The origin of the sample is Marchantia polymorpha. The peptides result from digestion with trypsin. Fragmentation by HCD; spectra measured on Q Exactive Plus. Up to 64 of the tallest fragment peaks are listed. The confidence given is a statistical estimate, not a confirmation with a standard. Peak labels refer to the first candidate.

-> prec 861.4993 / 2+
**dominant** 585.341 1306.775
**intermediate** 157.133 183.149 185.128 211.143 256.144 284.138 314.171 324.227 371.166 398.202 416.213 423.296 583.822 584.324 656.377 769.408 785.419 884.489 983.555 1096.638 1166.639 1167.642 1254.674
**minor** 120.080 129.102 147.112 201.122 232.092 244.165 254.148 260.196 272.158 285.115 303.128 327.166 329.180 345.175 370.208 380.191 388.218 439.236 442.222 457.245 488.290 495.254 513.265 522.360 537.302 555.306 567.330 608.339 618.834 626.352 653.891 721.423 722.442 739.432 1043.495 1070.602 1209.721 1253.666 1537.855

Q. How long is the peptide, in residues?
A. A total of 17 residues.

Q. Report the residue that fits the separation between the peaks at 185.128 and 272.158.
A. The step is 87.030; serine (S) has residue mass 87.032 and matches it.

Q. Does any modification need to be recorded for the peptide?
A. No, there is none to report.

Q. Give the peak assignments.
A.
* 147.112 = y1+ +K
* 260.196 = y2+ +L
* 488.290 = y4+ +PM
* 585.341 = y5+ +P
* 656.377 = y6+ +A
* 785.419 = y7+ +E
* 884.489 = y8+ +V
* 983.555 = y9+ +V
* 1096.638 = y10+ +I
* 1209.721 = y11+ +I
* 1306.775 = y12+ +P
* 653.891 = y12++
* 1537.855 = y15+ +SGS
* 185.128 = b2+ +LA
* 272.158 = b3+ +S
* 329.180 = b4+ +G
* 416.213 = b5+ +S
* 513.265 = b6+ +P
* 626.352 = b7+ +I
* 739.432 = b8+ +I
* 129.102 = y1-H2O+
* 254.148 = b3-H2O+
* 398.202 = b5-H2O+
* 495.254 = b6-H2O+
* 608.339 = b7-H2O+
* 721.423 = b8-H2O+
* 157.133 = a2+
* 244.165 = a3+
* 388.218 = a5+
* 183.149 = int. PI-CO
* 211.143 = int. PI
* 232.092 = int. SGS
* 303.128 = int. ASGS
* 324.227 = int. PII
* 423.296 = int. PIIV
* 439.236 = int. PPML
* 522.360 = int. PIIVV

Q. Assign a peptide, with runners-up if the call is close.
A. LASGSPIIVVEAPPMLK
Probability correct: 99%
Close rivals: -

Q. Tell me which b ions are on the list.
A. b2, b3, b4, b5, b6, b7 and b8.

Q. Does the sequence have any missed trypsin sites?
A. Count: 0.